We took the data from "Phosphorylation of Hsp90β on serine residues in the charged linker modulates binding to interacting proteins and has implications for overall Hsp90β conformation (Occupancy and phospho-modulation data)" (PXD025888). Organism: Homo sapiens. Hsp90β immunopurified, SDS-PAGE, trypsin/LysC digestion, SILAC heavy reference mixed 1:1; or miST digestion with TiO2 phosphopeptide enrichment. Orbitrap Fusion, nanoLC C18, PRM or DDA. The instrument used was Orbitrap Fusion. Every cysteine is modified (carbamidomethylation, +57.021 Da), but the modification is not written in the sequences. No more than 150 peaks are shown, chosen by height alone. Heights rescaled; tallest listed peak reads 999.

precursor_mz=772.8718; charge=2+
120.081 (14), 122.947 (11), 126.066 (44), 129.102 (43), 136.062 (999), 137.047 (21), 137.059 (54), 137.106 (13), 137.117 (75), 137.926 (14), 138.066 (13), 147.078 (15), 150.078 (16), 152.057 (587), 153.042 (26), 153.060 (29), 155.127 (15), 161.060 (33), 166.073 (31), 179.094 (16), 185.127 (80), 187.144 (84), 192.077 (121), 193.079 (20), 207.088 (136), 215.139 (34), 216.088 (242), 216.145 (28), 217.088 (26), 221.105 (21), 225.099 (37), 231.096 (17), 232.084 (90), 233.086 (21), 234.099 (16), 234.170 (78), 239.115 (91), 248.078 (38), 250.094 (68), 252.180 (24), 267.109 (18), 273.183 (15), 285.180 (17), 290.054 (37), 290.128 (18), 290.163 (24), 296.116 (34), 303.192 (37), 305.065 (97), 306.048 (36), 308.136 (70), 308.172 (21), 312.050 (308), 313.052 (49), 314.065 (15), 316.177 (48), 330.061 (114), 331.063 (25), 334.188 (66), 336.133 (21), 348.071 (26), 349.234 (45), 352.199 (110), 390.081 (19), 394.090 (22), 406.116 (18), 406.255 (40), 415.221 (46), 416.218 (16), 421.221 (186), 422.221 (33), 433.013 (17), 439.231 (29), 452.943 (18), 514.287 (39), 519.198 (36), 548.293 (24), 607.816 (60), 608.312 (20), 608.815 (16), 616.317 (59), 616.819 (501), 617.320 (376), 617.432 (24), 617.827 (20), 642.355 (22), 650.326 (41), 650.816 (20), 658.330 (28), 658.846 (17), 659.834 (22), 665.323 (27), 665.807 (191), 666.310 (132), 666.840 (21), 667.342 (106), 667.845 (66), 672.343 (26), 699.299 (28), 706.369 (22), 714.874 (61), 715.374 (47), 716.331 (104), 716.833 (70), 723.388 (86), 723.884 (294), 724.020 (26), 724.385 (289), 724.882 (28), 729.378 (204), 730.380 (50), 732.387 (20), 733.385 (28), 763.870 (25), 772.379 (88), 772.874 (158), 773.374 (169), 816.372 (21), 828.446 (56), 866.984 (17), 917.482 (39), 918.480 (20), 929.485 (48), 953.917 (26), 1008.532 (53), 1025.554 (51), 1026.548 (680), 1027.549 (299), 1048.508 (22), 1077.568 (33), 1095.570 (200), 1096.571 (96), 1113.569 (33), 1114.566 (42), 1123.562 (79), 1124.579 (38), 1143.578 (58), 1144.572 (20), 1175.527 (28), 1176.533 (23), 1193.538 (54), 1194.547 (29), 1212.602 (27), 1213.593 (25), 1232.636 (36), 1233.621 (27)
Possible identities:
* ITHS(+79.97)PTVSQVTER(+10.01) 99%
Monoisotopic mass: 1543.7271 Da; Precursor mass error: +1.3 ppm; Bond coverage: 11 of 12; Measured neutral mass: 1543.729 Da
Identified fragments:
  185.127 y1
  187.144 a2
  215.139 b2
  334.188 b3-H2O
  352.199 b3
  406.116 int THS(+79.97)
  415.221 y3
  416.218 int TVSQ
  421.221 b4-H3PO4
  422.221 b4-H3PO4 iso1
  514.287 y4
  519.198 b4
  548.293 y10-H3PO4²⁺
  616.819 y11-H3PO4²⁺
  617.320 y11-H3PO4²⁺ iso1
  617.827 y11-H3PO4²⁺ iso2
  642.355 y5
  665.807 y11²⁺
  666.310 y11²⁺ iso1
  667.342 y12-H3PO4²⁺
  667.845 y12-H3PO4²⁺ iso1
  716.331 y12²⁺
  716.833 y12²⁺ iso1
  723.884 precursor-H3PO4²⁺
  724.385 precursor-H3PO4²⁺ iso1
  724.882 precursor-H3PO4²⁺ iso2
  729.378 y6
  730.380 y6 iso1
  763.870 precursor-H2O²⁺
  772.874 precursor²⁺
  773.374 precursor²⁺ iso1
  816.372 b7
  828.446 y7
  929.485 y8
  1008.532 y9-H2O
  1026.548 y9
  1027.549 y9 iso1
  1095.570 y10-H3PO4
  1096.571 y10-H3PO4 iso1
  1175.527 y10-H2O
  1176.533 y10-H2O iso1
  1193.538 y10
  1194.547 y10 iso1
  1232.636 y11-H3PO4
  1233.621 y11-H3PO4 iso1